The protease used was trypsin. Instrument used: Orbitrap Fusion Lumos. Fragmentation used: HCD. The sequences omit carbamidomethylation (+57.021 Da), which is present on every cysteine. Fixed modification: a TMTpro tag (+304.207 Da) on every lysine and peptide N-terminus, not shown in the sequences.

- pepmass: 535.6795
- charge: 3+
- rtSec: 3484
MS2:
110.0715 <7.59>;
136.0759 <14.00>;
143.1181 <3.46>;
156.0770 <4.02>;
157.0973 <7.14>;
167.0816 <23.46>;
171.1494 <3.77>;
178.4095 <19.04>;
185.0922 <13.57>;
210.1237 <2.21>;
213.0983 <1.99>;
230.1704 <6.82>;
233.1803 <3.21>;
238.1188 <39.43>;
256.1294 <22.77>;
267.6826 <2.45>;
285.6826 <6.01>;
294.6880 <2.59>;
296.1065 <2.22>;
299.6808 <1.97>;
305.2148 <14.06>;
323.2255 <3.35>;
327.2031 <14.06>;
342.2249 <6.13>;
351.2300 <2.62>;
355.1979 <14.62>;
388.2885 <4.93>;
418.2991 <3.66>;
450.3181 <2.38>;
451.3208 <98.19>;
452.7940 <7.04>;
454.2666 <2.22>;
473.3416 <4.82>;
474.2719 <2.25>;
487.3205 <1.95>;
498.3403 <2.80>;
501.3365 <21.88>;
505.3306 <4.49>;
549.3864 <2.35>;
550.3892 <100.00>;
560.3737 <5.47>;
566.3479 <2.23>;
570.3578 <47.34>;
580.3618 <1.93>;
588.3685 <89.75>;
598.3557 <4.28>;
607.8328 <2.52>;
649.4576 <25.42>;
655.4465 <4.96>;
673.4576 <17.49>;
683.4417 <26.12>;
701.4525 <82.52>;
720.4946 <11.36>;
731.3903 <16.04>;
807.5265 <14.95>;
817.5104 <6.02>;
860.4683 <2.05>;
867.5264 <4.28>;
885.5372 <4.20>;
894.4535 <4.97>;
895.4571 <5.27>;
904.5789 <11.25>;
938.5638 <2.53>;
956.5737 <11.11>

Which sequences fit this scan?
PVSIPSAVVK (confident, 99%)

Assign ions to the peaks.
550.3892 = y(2), 451.3208 = y(1), 588.3685 = b(3), 701.4525 = b(4), 570.3578 = b(3)-H2O, 238.1188 = internal PSA-H2O, 683.4417 = b(4)-H2O, 649.4576 = y(3), 167.0816 = internal PS-H2O, 256.1294 = internal PSA, 501.3365 = b(2), 673.4576 = a(4), 807.5265 = y(5), 355.1979 = internal PSAV, 305.2148 = intact tag, 185.0922 = internal PS, 720.4946 = y(4), 904.5789 = y(6), 956.5737 = b(7), 157.0973 = internal PS-CO, 452.7940 = y(6)^2, 560.3737 = a(3), 473.3416 = a(2), 867.5264 = b(6)-H2O, 885.5372 = b(6), 938.5638 = b(7)-H2O, 454.2666 = internal PSAVV

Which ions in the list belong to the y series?
y1, y2, y3, y4, y5 and y6.

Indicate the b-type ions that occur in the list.
b2, b3, b4, b6 and b7.